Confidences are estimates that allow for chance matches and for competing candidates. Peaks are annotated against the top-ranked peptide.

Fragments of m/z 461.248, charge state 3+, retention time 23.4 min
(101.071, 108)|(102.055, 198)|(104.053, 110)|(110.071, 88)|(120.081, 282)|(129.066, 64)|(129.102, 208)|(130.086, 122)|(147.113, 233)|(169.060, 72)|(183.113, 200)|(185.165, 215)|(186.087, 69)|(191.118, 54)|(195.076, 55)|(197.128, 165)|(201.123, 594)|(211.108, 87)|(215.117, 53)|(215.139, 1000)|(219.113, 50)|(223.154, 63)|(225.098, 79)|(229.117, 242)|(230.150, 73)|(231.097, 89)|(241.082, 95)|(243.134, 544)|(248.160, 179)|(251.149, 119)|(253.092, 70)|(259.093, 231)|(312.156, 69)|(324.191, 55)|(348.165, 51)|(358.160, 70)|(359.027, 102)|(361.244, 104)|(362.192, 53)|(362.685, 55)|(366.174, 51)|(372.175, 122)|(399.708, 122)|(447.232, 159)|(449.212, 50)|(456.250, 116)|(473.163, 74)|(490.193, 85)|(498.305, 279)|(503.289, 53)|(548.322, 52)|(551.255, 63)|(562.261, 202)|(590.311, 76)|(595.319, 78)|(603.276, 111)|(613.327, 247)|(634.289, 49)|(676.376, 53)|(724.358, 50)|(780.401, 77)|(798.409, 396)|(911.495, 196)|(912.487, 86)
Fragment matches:
147.113,y1
248.160,y2
361.244,y3
498.305,y4
613.327,y5
798.409,y7
399.708,y7^2
911.495,y8
456.250,y8^2
243.134,b2
372.175,b3
129.102,y1-18
130.086,y1-17
230.150,y2-18
595.319,y5-18
724.358,y6-17
362.192,y6-18^2
362.685,y6-17^2
780.401,y7-18
215.139,a2
186.087,int GQ
201.123,int EV-28
211.108,int EV-18
223.154,int HI-28
225.098,int N(deam)H-28
229.117,int EV
231.097,int EE-28
241.082,int EE-18
251.149,int HI
253.092,int N(deam)H
259.093,int EE
358.160,int EEV
366.174,int N(deam)HI
101.071,immonium Q
102.055,immonium E
110.071,immonium H
Assignment: LEEVIGQN(deam)HITK
ID confidence: near certain
Also possible: none
Matched intensity: 71%
Cleavages seen: 9 of 11
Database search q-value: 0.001

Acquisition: Sample origin: Salmo salar. Sample details: material: blood serum. The digest was prepared with trypsin. Tandem mass spectra were obtained on Q Exactive by means of HCD fragmentation.